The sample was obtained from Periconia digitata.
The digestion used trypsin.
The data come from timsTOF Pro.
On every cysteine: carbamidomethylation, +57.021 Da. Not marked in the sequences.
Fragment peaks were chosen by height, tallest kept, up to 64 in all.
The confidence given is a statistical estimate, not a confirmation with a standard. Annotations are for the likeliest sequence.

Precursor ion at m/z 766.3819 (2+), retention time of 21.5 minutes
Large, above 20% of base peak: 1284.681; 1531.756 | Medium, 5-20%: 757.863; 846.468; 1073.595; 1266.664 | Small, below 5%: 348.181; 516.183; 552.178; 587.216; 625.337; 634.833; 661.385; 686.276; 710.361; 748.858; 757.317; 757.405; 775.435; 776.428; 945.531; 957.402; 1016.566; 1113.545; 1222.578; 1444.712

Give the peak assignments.
348.18 [y4+]; 516.18 [b5+]; 587.22 [b6+]; 661.39 [y7+]; 686.28 [b7+]; 757.32 [b8+]; 757.41 [y8-H2O+]; 757.86 [precursor-NH3++]; 775.44 [y8+]; 846.47 [y9+]; 945.53 [y10+]; 1016.57 [y11+]; 1073.60 [y12+]; 1266.66 [y14-H2O+]; 1284.68 [y14+]; 1444.71 [y15+]

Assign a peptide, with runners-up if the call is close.
1) SCPNGAVANLSLGGSK, probability 0.99

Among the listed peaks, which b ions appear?
b5, b6, b7 and b8.

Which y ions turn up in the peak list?
y4, y7, y8, y9, y10, y11, y12, y14 and y15.

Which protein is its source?
Uncharacterized protein (PDIGIT_LOCUS3567, A0A9W4U755), residues 233 to 248.

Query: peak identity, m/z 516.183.
m/z 516.183, ion b5+, the first 5 residues (SCPNG), charge 1+.